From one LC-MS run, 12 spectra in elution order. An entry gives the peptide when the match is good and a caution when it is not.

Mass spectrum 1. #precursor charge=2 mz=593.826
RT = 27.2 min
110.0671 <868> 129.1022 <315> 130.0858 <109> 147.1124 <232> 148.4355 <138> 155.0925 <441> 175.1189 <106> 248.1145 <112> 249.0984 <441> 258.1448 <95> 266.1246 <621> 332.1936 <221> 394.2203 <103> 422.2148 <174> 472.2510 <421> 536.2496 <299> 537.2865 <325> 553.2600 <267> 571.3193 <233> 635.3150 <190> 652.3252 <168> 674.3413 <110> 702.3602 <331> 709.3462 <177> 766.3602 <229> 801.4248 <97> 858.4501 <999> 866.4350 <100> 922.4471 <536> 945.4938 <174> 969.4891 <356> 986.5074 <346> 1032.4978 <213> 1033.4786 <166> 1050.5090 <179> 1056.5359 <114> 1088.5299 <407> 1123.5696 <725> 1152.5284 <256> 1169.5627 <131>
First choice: IQGTIHPGAHR
P(correct): 80%
Lower-ranked matches: other (20%)
Explained peaks:
m/z 858.45: b9-NH3
m/z 537.29: y5
m/z 945.49: y9
m/z 1056.54: y10-NH3
m/z 674.34: y6
m/z 175.12: y1
m/z 394.22: y7 2+

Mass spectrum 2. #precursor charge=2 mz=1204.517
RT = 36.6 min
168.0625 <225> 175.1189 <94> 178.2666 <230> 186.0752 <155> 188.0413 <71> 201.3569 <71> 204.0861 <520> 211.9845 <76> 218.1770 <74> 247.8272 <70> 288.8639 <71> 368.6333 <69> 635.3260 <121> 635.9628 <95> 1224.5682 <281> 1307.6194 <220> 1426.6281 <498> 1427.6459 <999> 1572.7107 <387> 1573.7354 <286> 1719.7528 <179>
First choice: none found

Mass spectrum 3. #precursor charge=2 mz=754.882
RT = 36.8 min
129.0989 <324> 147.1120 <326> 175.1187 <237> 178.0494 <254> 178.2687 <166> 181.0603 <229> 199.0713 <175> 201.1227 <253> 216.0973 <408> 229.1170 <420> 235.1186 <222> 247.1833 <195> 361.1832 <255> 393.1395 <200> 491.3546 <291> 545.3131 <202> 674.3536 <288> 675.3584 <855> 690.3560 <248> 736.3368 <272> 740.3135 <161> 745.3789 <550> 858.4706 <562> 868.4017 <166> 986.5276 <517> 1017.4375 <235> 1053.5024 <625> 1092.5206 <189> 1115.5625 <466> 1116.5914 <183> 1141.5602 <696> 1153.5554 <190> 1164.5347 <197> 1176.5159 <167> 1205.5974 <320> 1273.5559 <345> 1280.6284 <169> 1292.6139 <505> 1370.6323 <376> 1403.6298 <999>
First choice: unidentified

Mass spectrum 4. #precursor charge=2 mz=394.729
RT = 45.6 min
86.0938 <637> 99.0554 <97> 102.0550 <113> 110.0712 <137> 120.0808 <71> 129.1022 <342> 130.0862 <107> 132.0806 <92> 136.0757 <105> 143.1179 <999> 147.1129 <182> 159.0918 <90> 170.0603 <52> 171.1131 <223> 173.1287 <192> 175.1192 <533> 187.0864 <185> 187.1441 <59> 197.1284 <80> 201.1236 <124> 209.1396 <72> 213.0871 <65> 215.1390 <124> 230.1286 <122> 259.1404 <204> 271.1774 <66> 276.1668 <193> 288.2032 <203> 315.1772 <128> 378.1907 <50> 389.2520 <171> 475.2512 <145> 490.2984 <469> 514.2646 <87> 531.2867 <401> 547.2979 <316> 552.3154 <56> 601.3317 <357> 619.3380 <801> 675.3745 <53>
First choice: GLADTALK
P(correct): 35%
Lower-ranked matches: other (65%)
Explained peaks:
m/z 143.12: a2
m/z 86.09: L/I immonium
m/z 129.10: y1-H2O
m/z 547.30: y5
m/z 171.11: b2
m/z 147.11: y1
m/z 130.09: y1-NH3

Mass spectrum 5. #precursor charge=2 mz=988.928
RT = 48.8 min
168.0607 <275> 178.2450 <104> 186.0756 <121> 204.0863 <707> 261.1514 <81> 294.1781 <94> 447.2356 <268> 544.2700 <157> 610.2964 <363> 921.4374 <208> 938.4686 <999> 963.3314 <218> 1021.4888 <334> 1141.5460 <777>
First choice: unknown

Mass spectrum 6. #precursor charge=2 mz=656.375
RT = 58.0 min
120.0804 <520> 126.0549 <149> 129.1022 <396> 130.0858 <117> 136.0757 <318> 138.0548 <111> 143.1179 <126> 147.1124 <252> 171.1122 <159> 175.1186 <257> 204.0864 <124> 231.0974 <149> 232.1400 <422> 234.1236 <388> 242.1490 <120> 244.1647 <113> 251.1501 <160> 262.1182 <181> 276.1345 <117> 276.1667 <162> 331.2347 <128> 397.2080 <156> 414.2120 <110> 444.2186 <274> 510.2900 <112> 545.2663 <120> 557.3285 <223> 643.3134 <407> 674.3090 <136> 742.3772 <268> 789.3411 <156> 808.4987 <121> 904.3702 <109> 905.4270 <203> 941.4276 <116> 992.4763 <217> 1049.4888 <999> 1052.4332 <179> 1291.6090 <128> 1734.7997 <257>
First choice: unassigned

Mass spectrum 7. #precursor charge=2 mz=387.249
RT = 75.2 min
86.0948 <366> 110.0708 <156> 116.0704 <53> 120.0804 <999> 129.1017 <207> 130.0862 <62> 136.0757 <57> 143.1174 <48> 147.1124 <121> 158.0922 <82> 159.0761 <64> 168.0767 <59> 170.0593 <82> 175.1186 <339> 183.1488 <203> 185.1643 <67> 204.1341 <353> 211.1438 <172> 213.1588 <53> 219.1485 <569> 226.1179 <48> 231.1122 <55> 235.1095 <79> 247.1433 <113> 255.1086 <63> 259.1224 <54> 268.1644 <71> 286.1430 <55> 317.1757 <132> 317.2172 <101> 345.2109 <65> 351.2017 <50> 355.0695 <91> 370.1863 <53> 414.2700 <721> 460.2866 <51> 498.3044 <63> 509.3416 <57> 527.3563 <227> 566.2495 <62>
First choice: FVLPIGK
P(correct): 90%
Lower-ranked matches: none found
Formula: C39H64N8O8
Bond coverage: 5 of 6
Explained peaks:
m/z 120.08: F immonium
m/z 414.27: y4
m/z 219.15: a2
m/z 86.09: L/I immonium
m/z 204.13: y2
m/z 527.36: y5
m/z 129.10: y1-H2O
m/z 183.15: int(LP-CO)
m/z 211.14: int(LP)
m/z 147.11: y1
m/z 247.14: b2
m/z 317.22: y3
m/z 268.16: int(PIG)
m/z 185.16: int(VL-CO)
m/z 130.09: y1-NH3
m/z 213.16: int(VL)

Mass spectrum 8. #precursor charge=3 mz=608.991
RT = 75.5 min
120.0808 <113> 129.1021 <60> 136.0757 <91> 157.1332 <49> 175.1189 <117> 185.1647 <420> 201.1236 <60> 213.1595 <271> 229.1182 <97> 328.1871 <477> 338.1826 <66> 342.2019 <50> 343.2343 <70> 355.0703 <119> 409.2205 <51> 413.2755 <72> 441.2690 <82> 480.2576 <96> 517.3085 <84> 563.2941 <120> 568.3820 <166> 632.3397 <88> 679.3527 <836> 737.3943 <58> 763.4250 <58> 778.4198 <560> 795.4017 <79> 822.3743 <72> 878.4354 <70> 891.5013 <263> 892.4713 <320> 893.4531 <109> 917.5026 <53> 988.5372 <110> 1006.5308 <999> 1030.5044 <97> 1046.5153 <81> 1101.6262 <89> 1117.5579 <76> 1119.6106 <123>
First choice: unassigned
Seems to contain ions of: VLDLVAQAAYR (2+, m/z 609.85): y1 175.12, b2 213.16, b3 328.19, y2 338.18, y3 409.22, b4 441.27, y4 480.26, y6 679.35, y7 778.42, y8 891.50, y9 1006.53, y10 1119.61

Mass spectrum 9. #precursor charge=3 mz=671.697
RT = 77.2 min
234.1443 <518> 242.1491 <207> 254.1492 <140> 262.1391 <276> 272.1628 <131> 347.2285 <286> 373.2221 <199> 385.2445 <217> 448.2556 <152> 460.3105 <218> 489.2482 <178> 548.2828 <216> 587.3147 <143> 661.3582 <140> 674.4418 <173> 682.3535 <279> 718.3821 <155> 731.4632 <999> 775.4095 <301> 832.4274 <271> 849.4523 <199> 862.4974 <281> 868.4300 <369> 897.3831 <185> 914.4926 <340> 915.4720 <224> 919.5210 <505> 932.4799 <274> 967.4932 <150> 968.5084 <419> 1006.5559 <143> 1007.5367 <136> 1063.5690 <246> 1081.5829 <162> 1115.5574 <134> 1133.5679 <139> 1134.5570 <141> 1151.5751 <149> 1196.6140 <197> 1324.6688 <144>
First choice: unknown

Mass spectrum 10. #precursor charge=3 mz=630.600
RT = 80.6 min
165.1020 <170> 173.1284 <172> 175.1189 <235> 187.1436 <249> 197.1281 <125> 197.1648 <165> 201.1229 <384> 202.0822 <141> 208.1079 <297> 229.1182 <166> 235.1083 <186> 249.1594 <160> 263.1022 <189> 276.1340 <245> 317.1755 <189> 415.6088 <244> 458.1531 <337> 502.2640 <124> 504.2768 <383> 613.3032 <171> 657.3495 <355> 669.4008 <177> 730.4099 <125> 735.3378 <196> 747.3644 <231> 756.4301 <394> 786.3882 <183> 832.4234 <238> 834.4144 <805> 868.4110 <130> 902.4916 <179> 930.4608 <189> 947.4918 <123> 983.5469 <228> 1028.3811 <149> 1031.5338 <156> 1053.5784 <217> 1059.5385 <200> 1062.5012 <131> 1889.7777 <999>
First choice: unknown

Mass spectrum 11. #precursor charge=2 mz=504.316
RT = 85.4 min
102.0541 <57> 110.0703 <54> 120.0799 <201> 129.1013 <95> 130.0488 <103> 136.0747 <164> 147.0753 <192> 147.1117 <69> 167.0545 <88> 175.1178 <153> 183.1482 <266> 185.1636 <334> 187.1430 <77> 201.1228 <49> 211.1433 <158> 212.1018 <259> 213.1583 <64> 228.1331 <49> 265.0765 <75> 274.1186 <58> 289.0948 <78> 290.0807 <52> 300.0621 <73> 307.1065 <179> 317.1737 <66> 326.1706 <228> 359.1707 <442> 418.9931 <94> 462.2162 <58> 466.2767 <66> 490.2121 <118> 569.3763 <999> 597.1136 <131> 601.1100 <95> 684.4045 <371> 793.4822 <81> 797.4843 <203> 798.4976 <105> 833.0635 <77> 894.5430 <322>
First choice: LPLDPLLAR
P(correct): 90%
Lower-ranked matches: none found
Formula: C47H82N12O12
Bond coverage: 5 of 8
Explained peaks:
m/z 569.38: y5
m/z 684.40: y6
m/z 894.54: y8
m/z 183.15: a2
m/z 326.17: int(PLD)
m/z 797.48: y7
m/z 211.14: b2
m/z 175.12: y1

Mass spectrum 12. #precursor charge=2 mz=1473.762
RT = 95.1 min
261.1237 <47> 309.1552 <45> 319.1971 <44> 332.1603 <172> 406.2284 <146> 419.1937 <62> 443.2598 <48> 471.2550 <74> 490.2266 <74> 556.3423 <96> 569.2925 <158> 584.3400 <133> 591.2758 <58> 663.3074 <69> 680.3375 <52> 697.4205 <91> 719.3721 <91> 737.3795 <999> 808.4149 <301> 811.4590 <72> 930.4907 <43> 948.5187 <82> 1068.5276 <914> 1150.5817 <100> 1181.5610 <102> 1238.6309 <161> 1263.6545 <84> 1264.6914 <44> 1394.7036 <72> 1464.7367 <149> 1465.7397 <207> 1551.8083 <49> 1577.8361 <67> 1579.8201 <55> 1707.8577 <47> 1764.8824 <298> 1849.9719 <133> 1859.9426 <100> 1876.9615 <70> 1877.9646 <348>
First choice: no reliable match

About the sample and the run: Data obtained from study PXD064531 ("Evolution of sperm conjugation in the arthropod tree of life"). Recorded for this sample: organism: Cuerna striata; material: spermatostyles (pooled from several males); extract: SDS-PAGE gel slice, in-gel tryptic digest; fraction: gel slice 4. The proteins underwent trypsin digestion. The measurements were made on Orbitrap Fusion Lumos.